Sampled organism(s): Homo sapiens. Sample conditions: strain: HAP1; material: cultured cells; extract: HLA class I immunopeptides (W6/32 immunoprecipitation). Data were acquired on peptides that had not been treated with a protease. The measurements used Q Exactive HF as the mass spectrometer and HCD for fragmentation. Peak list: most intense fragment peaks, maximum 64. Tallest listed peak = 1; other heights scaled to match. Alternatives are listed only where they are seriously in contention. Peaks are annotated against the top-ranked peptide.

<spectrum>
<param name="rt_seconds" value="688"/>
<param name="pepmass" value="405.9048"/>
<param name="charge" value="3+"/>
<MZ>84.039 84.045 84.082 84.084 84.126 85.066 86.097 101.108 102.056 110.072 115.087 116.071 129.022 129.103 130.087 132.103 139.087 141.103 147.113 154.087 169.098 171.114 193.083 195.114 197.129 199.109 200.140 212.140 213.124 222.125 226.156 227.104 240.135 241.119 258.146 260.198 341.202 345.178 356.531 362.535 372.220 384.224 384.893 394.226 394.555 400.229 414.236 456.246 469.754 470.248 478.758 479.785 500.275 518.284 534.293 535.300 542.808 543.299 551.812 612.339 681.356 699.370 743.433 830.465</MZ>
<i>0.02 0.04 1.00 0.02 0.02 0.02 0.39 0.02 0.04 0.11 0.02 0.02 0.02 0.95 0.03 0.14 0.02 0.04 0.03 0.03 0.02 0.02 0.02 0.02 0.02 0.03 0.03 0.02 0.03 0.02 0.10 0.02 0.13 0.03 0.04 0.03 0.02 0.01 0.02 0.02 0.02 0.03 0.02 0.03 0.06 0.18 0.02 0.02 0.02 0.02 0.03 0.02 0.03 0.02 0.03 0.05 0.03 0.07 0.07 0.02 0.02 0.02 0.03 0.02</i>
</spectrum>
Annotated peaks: 84.05 -> imm(E-H2O); 84.08 -> imm(K-NH3); 86.10 -> imm(L/I); 101.11 -> a1; 102.06 -> imm(E); 132.10 -> y1; 240.14 -> b2-H2O; 241.12 -> b2-NH3; 258.15 -> b2; 260.20 -> y2; 341.20 -> b6-NH3^2; 345.18 -> internal-EKS; 372.22 -> y6^2; 400.23 -> precursor-NH3^3; 414.24 -> b7^2; 456.25 -> b4-NH3; 469.75 -> b8-H2O^2; 470.25 -> b8-NH3^2; 478.76 -> b8^2; 479.79 -> y8^2; 500.28 -> y4-H2O; 518.28 -> y4; 534.29 -> b9-NH3^2; 535.30 -> y9-H2O^2; 542.81 -> b9^2; 612.34 -> internal-PKEEK; 743.43 -> y6; 830.47 -> y7
Call: KEKSPKEEKL - 0.99
Modified residues: none; Error: +4.5 ppm; Backbone bonds with an ion: 7 of 9; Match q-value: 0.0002; From protein: Ankyrin repeat domain-containing protein 11 (ANKRD11, Q6UB99); Position in protein: 749-758; Organism: Homo sapiens; Stretches of unproven order: K1-E2, P5-K6